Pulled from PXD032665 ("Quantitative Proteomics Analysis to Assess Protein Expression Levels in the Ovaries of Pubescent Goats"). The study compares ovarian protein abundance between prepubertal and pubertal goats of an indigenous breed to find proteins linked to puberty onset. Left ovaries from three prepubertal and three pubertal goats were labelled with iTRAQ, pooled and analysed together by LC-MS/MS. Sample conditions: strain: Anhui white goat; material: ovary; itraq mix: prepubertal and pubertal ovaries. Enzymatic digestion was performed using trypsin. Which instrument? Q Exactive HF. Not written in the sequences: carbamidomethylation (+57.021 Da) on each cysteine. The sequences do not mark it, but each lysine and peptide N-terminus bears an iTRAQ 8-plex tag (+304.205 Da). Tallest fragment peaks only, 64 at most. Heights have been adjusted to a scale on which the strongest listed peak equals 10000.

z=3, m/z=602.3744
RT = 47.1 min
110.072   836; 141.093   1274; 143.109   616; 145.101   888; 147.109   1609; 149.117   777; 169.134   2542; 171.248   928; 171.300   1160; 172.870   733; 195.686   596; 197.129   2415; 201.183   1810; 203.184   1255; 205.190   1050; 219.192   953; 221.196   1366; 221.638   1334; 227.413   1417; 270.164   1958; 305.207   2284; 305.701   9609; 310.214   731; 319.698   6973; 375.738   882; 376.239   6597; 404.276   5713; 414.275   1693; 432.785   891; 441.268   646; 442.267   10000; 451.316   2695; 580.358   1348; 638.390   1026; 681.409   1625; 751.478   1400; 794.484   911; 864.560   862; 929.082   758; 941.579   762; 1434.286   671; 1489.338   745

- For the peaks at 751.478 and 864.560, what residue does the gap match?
  Taking the difference yields 113.082, in agreement with leucine or isoleucine (L/I), residue mass 113.084.

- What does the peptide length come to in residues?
  A total of 10 residues.

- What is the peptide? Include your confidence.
  HPVLIFITEK
Est. probability: 99%
Next best: none close

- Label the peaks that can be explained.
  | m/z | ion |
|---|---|
| 442.267 | b1 |
| 319.698 | b3++ |
| 376.239 | b4++ |
| 451.316 | y1 |
| 169.134 | internal PV-CO |
| 197.129 | internal PV |
| 270.164 | b2++ |
| 414.275 | a1 |
| 681.409 | y3 |
| 751.478 | b4 |
| 580.358 | y2 |
| 221.638 | b1++ |
| 638.390 | b3 |
| 794.484 | y4 |
| 432.785 | b5++ |
| 864.560 | b5 |
| 110.072 | H immonium |
| 310.214 | internal PVL |

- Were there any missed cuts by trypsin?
  No missed cleavages.